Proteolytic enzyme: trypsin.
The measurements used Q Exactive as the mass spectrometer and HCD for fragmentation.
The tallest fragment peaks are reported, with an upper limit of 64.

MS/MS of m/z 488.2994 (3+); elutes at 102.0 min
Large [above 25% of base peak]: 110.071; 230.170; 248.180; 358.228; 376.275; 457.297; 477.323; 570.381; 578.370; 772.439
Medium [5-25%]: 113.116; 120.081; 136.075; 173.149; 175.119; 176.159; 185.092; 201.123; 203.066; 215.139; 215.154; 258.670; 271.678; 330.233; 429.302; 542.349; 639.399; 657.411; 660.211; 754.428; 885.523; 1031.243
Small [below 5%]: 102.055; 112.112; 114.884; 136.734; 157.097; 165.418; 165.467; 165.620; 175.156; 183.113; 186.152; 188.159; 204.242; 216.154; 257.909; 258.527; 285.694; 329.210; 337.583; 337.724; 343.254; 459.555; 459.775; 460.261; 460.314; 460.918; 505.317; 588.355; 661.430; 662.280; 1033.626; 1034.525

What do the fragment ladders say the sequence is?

Precursor record: m/z 488.2994 | charge 3+ | neutral mass 1461.876 Da.

Here is the y series, read from the C-terminus and starting from water plus a proton (19.018):
y1 376.275: +357.257 = K(+229.16)
y2 477.323: +101.048 = T
y3 578.370: +101.047 = T
Last y -> MH+ (whole peptide): 884.51 = residues left unassigned

Take a proton (1.007) as the start and read the b series from the N-terminus:
b1 358.228: +357.221 = Q with the terminal +229.16
b2 457.297: +99.069 = V
b3 570.381: +113.084 = L/I
b4 657.411: +87.030 = S
b5 772.439: +115.028 = D
b6 885.523: +113.084 = L/I
Going from the last b ion to the whole peptide (MH+ minus water): 559.35 = residues left unassigned

The sequence assigned to this spectrum is [+229.1629]-QVLSDLTTK[+229.1629], and its computed mass is 1461.881 Da. The mass differences alone cannot distinguish L from I.

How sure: 0.99
Assigned peaks:
183.113 LS-H2O internal
201.123 LS internal
203.066 SD internal
215.139 LT internal
230.170 intact tag
330.233 a1
358.228 b1
376.275 y1
429.302 a2
457.297 b2
477.323 y2
570.381 b3
578.370 y3
639.399 b4-H2O
657.411 b4
754.428 b5-H2O
772.439 b5
885.523 b6